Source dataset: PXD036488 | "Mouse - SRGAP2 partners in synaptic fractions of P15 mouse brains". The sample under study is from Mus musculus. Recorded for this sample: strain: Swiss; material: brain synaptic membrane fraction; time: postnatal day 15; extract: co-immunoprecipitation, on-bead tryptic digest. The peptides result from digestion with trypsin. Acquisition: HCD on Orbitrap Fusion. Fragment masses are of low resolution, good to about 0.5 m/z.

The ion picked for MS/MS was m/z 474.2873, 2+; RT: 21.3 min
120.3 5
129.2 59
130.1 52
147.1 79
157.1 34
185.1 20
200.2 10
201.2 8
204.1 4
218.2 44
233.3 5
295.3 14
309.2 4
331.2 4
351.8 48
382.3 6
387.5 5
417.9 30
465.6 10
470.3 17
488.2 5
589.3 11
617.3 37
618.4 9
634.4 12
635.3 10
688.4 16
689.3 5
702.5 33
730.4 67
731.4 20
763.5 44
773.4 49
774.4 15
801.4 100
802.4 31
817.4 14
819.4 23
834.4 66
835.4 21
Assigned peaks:
- F immonium, 120.3
- y1, 147.1
- a2, 157.1
- b2, 185.1
- y2-H2O, 200.2
- y2, 218.2
- y3, 331.2
- y6(2+), 382.3
- y7(2+), 417.9
- precursor-H2O(2+), 465.6
- b4, 470.3
- a5, 589.3
- b5, 617.3
- b5 13C, 618.4
- y5, 634.4
- b6, 730.4
- b6 13C, 731.4
- y6, 763.5
- b7, 801.4
- b7 13C, 802.4
- y7-NH3, 817.4
- y7, 834.4
- y7 13C, 835.4
Peptide candidates:
1. LAERFLAK, 99%
Formula: C44H74N12O11 | Calculated monoisotopic mass: 946.5600 Da | Cleavages seen: 7 of 7 | Source protein: SLIT-ROBO Rho GTPase-activating protein 2 (Srgap2, Q91Z67) | Residues: 70-77 | Measured neutral mass: 946.560 Da | Residues the ladder does not order: none